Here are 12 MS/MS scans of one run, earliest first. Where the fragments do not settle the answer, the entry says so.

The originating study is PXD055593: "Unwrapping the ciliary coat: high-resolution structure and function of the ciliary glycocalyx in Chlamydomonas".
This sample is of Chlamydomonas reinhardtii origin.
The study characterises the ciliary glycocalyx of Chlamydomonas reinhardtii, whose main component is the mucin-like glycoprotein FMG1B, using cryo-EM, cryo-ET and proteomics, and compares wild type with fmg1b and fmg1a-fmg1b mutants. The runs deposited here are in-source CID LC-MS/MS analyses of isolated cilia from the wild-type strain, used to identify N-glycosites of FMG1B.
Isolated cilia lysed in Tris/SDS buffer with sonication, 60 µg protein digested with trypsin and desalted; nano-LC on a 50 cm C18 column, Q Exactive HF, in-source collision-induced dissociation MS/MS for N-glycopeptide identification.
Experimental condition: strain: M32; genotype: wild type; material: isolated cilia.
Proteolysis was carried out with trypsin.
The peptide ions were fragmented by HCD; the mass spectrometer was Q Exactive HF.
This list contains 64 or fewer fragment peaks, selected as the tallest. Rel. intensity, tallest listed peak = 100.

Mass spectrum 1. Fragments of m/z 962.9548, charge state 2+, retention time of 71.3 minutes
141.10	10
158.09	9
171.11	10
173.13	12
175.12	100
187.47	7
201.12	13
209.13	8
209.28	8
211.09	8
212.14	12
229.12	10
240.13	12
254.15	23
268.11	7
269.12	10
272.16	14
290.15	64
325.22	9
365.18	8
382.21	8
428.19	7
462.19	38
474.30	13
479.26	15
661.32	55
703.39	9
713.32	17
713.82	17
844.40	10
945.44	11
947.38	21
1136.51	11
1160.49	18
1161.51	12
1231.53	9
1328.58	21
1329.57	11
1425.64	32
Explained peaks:
* 175.12 = y1
* 290.15 = y2
* 462.19 = y4
* 1425.64 = y17
* 254.15 = b3-H2O
* 947.38 = y11
* 1328.58 = y16
* 1160.49 = y14
* 713.82 = y17(2+) M+1
* 713.32 = y17(2+)
* 479.26 = int(PPAGGV)
* 272.16 = b3
* 201.12 = int(TV)
* 173.13 = int(TV-CO)
* 171.11 = b2
* 229.12 = int(VE)
* 1231.53 = y15
* 158.09 = y1-NH3
Potential peptides:
1. LGTVEPPAGGVGGGAAGDGDDR, 90%
Mass error: +1.5 ppm
Bond coverage: 10 of 21
Protein match: PAS domain-containing protein (CHLRE_08g362100v5, A0A2K3DGM5)

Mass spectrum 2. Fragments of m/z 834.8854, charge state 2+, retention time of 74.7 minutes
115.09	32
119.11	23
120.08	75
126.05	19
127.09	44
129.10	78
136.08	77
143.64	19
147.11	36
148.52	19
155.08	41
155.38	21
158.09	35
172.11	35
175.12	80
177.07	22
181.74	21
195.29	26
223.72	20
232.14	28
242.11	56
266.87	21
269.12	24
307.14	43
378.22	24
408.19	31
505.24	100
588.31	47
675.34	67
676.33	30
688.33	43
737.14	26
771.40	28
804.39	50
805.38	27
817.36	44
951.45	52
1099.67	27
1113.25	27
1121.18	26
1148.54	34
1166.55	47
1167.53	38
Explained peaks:
* 175.12 = y1
* 120.08 = immonium F
* 675.34 = y7
* 242.11 = int(PGS)
* 951.45 = y9
* 804.39 = y8
* 588.31 = y6
* 1166.55 = y11
* 158.09 = y1-NH3
* 1148.54 = y11-H2O
* 232.14 = y2
* 269.12 = int(GGPG)
Potential peptides:
1. FGGPGSSQFESPTSAGR, 90%
Mass error: +1.4 ppm
Bond coverage: 7 of 16
Protein match: Cyclic nucleotide-binding domain-containing protein (CHLRE_01g069837v5, A0A2K3E8I9)

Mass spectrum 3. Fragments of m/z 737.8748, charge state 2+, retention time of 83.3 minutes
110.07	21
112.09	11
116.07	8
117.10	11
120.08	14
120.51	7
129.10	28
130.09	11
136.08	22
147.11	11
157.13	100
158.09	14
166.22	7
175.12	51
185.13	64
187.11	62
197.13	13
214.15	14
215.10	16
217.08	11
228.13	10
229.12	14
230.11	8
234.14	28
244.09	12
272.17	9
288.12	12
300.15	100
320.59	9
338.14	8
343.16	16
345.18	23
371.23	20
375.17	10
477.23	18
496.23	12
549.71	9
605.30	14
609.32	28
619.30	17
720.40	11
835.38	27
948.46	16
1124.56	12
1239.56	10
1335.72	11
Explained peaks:
* 157.13 = a2
* 300.15 = b3
* 185.13 = b2
* 187.11 = int(DV-CO)
* 234.14 = y2
* 129.10 = y1-H2O
* 835.38 = y8
* 345.18 = y3-H2O
* 477.23 = y4
* 619.30 = y6
* 215.10 = int(DV)
* 948.46 = y9
* 343.16 = int(DVQ)
* 229.12 = int(LD)
* 288.12 = int(TDA)
* 244.09 = int(NE)
* 217.08 = int(TD)
* 147.11 = y1
* 130.09 = y1-NH3
* 228.13 = int(VQ)
Potential peptides:
1. ALDVQITDAANESK, 99%
Mass error: +2.7 ppm
Bond coverage: 8 of 13
Protein match: AAA+ ATPase domain-containing protein (CHLRE_11g476050v5, A0A2K3D8D3)

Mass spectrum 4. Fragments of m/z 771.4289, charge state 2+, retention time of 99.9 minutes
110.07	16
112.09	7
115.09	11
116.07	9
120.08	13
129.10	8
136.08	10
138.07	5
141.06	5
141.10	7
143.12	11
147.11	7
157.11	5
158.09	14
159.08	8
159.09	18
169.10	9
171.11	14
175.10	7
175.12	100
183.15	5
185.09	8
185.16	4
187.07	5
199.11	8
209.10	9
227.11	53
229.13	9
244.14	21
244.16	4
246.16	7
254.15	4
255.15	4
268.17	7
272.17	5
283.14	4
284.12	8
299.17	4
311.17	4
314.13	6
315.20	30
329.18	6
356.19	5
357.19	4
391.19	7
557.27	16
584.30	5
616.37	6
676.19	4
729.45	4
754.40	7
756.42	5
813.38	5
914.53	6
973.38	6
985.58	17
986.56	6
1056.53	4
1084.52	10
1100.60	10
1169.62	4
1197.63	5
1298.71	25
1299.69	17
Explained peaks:
* 175.12 = y1
* 227.11 = b2-NH3
* 1298.71 = y13
* 244.14 = b2
* 985.58 = y10
* 557.27 = b5
* 171.11 = int(VA)
* 158.09 = y1-NH3
* 143.12 = int(VA-CO)
* 1100.60 = y11
* 1084.52 = b11
* 229.13 = y2-NH3
* 199.11 = int(PT)
* 159.08 = int(SA)
* 246.16 = y2
* 112.09 = immonium R-NH3
* 914.53 = y9
* 314.13 = int(PTD)
* 616.37 = y6
* 813.38 = b8
* 187.07 = int(DA)
* 1197.63 = b12
* 141.06 = int(SA-H2O)
* 157.11 = y1-H2O
* 299.17 = int(NAL)
* 1169.62 = a12
* 729.45 = y7
Potential peptides:
1. SRPTDANALSALVAR, 99%
Mass error: +7.2 ppm
Bond coverage: 10 of 14
Protein match: Uncharacterized protein (CHLRE_03g205697v5, A0A2K3DZT4)

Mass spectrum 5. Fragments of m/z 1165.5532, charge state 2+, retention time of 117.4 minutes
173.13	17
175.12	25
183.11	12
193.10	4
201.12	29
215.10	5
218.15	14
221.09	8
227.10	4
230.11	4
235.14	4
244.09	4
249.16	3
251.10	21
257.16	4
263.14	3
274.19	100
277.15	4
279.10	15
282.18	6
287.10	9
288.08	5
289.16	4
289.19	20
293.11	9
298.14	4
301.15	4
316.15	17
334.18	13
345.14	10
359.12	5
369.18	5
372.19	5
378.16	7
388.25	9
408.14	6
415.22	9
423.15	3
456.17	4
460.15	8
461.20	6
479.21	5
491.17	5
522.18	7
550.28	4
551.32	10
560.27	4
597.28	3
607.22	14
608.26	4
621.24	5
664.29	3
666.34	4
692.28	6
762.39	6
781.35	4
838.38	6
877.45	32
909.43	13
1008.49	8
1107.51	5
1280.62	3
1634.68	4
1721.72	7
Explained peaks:
* 201.12 = b2
* 289.19 = y3
* 173.13 = a2
* 316.15 = int(TVD)
* 218.15 = y2
* 909.43 = y9
* 334.18 = int(YVA)
* 183.11 = b2-H2O
* 551.32 = y5
* 345.14 = int(TQD)
* 415.22 = b4
* 388.25 = y4
* 1008.49 = y10
* 378.16 = int(VDY)
* 408.14 = int(DYE)
* 282.18 = b3-H2O
* 838.38 = y8
* 359.12 = int(AGDD)
* 479.21 = int(TVDY)
* 1107.51 = y21-NH3(2+)
* 288.08 = int(GDD)
* 666.34 = y6
* 244.09 = int(AGD)
* 298.14 = int(TVD-H2O)
* 781.35 = y7
* 560.27 = b5-H2O
Potential peptides:
1. VTVDYETQDLSAVAGDDYVAAK, 90%
Mass error: -1.8 ppm
Bond coverage: 11 of 21
Protein match: Calx-beta domain-containing protein (CHLRE_11g479600v5, A0A2K3D8M1)

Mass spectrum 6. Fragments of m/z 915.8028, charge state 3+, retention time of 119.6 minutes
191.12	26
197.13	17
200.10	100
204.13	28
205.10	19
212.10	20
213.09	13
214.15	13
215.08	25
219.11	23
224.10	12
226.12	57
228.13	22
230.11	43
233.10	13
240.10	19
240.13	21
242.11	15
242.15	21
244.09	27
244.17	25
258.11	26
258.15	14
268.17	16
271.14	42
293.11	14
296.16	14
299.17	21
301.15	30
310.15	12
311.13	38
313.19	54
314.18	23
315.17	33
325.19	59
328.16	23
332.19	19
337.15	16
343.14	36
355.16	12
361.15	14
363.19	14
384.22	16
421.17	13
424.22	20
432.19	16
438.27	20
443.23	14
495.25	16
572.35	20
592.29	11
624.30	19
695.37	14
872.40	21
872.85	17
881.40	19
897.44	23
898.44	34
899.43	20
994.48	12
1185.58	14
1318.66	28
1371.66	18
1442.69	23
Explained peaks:
* 343.14 = b3-H2O
* 315.17 = y3-NH3
* 1318.66 = y11
* 204.13 = y2
* 215.08 = b2-H2O
* 314.18 = y3-H2O
* 881.40 = y7
* 205.10 = a2
* 624.30 = y5
* 332.19 = y3
* 432.19 = b4
* 361.15 = b3
* 443.23 = y4-H2O
* 233.10 = b2
* 994.48 = y8
Potential peptides:
1. MTQAQLAQAINEKPQVIQEYEQGK, 90%
Mass error: +2.3 ppm
Bond coverage: 9 of 23
Protein match: Uncharacterized protein (CHLRE_02g108450v5, A8I3Q0)
Apparently also in the isolation window: FATGTGEAATGLQVAWAGNHTLASASEK (3+), giving b2 219.11, y3 363.19, y6 592.29, y13 1371.66, y14 1442.69

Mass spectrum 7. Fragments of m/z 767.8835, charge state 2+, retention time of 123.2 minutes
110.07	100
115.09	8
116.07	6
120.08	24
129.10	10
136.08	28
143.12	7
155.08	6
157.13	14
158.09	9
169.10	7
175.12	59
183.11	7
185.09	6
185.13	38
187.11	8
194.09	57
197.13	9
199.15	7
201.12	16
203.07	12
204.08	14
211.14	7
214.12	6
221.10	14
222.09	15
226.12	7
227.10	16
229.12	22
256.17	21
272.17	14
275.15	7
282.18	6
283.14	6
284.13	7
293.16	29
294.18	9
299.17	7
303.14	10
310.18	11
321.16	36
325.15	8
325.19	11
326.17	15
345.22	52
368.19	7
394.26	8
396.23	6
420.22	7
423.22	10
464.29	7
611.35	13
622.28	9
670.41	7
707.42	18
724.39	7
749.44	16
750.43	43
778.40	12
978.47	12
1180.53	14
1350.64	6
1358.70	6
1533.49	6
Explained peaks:
* 175.12 = y1
* 185.13 = b2
* 120.08 = immonium F
* 256.17 = b3
* 326.17 = int(PEV)
* 1180.53 = y10
* 157.13 = a2
* 778.40 = y6
* 978.47 = y8
* 158.09 = y1-NH3
* 1350.64 = y12
Potential peptides:
1. LAAVSDAEMPEVFR, 90%
Mass error: +1.8 ppm
Bond coverage: 6 of 13
Protein match: Ion transport domain-containing protein (CHLRE_09g390578v5, A0A2K3DE40)

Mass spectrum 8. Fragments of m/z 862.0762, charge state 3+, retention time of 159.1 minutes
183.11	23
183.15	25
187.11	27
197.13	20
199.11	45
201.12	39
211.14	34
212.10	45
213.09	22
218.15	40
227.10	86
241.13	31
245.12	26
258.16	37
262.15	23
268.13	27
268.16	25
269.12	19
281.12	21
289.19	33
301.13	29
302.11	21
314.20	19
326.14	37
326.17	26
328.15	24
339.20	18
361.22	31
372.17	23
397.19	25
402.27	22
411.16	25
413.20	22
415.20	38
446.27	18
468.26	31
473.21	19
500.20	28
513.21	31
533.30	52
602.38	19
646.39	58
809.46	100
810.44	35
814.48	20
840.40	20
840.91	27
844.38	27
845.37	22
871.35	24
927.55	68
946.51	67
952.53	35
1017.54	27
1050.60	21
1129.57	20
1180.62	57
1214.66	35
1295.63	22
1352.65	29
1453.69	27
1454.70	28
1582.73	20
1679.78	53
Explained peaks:
* 809.46 = y7
* 946.51 = y8
* 646.39 = y6
* 1180.62 = y10
* 1679.78 = y15
* 533.30 = y5
* 212.10 = int(GPG)
* 326.14 = int(PGGN)
* 513.21 = b6-NH3
* 1352.65 = y12
* 1454.70 = y13 M+1
* 500.20 = int(PETGD)
* 1453.69 = y13
* 1017.54 = y9
* 245.12 = y2-NH3
* 328.15 = int(PET)
* 262.15 = y2
* 372.17 = int(YAH)
* 1295.63 = y11
* 840.40 = y15(2+)
* 1582.73 = y14
* 473.21 = int(PGGNF)
* 269.12 = int(GPGG)
* 446.27 = y4
Potential peptides:
1. FGPGGNFDLPETGDYAHYLSALSR, 99%
Mass error: +1.5 ppm
Bond coverage: 13 of 23
Protein match: Uncharacterized protein (CHLRE_12g555950v5, A0A2K3D5V4)

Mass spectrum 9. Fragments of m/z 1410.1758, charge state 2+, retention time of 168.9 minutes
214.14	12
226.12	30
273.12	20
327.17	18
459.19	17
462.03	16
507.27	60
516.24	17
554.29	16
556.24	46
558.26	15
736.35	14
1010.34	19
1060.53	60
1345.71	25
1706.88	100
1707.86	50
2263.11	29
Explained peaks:
* 1706.88 = y15
* 507.27 = y4
* 1060.53 = y9
* 556.24 = int(PQGGTD)
* 226.12 = int(PQ)
* 1345.71 = y12
* 273.12 = b3
* 459.19 = b5
* 558.26 = b6
Potential peptides:
1. SGQADVPQGGTDPYTATLPEVLDNFAR, 90%
Mass error: -1.4 ppm
Bond coverage: 7 of 26

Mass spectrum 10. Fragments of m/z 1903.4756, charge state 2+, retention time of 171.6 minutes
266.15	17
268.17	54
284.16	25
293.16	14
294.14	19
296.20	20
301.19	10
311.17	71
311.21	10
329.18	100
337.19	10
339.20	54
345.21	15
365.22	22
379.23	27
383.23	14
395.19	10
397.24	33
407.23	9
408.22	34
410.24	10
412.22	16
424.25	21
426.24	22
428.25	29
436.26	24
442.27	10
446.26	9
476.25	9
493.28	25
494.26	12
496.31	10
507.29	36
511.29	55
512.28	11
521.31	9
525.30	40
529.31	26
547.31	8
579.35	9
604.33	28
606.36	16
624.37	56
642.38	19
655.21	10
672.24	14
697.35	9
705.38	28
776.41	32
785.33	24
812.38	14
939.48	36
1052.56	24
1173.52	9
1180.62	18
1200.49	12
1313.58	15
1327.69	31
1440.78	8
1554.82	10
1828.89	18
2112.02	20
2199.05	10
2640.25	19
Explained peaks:
* 329.18 = b3
* 311.17 = b3-H2O
* 624.37 = b6-H2O
* 511.29 = b5-H2O
* 268.17 = int(PVA)
* 339.20 = int(PVAA)
* 525.30 = int(PVAASV)
* 939.48 = y9
* 776.41 = y8
* 1327.69 = y12
* 428.25 = b4
* 705.38 = y7
* 604.33 = y6
* 284.16 = int(SVP)
* 1052.56 = y10
* 426.24 = int(PVAAS)
* 2112.02 = y19
* 642.38 = b6
* 2640.25 = y25
* 1180.62 = y11
* 1828.89 = y16
* 266.15 = int(SVP-H2O)
* 345.21 = y3
* 672.24 = int(PADC[Carbamidomethyl]NN)
* 1554.82 = y14
* 442.27 = int(LQVT)
* 410.24 = b4-H2O
* 301.19 = a3
* 2199.05 = y20
* 476.25 = int(QLYA)
* 446.26 = y4
* 1440.78 = y13
* 547.31 = y5
Potential peptides:
1. SLQVTLPVAASVPSSGLSPADC[Carbamidomethyl]NNIFQLYATGTTTPK, 99%
Mass error: +3.2 ppm
Bond coverage: 19 of 36

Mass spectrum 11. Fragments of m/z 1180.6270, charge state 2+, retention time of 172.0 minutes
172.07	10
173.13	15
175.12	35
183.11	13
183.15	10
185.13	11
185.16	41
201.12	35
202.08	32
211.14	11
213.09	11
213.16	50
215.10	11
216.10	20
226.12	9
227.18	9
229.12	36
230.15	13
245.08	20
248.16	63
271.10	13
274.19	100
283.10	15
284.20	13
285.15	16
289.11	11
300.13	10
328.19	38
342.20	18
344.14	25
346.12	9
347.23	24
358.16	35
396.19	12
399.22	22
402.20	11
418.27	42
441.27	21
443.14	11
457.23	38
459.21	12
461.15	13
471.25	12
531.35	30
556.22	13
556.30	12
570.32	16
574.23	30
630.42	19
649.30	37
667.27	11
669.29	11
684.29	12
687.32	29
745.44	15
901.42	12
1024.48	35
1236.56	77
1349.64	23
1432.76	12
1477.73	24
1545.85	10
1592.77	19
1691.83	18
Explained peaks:
* 274.19 = y2
* 1236.56 = y10
* 213.16 = b2
* 185.16 = a2
* 457.23 = int(VLDE)
* 328.19 = int(VLD)
* 649.30 = y5
* 1024.48 = y8
* 358.16 = int(LDE)
* 175.12 = y1
* 344.14 = int(DEV)
* 1477.73 = y12
* 1349.64 = y11
* 441.27 = b4
* 1592.77 = y13
* 1691.83 = y14
Potential peptides:
1. LVLDEVVDKLPDIFDMEDVR, 90%
Mass error: +17.5 ppm
Bond coverage: 11 of 19

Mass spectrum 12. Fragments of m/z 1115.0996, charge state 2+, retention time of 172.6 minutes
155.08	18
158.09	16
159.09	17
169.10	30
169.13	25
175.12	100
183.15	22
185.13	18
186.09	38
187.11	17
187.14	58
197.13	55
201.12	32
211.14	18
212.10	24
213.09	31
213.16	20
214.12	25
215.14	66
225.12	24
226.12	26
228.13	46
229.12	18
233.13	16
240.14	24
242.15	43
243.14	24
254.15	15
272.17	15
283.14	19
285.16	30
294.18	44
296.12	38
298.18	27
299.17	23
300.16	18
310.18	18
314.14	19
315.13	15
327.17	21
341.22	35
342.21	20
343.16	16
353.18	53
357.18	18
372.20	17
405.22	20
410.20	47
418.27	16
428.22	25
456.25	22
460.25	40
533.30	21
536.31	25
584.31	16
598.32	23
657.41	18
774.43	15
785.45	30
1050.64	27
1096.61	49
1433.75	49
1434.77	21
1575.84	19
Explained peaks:
* 215.14 = a2
* 353.18 = b3-H2O
* 410.20 = b4-H2O
* 294.18 = y2
* 536.31 = y4
* 428.22 = b4
* 243.14 = b2
* 225.12 = b2-H2O
* 405.22 = y3-H2O
Potential peptides:
1. ELQGVIDNLQADLANVLEFK, 60%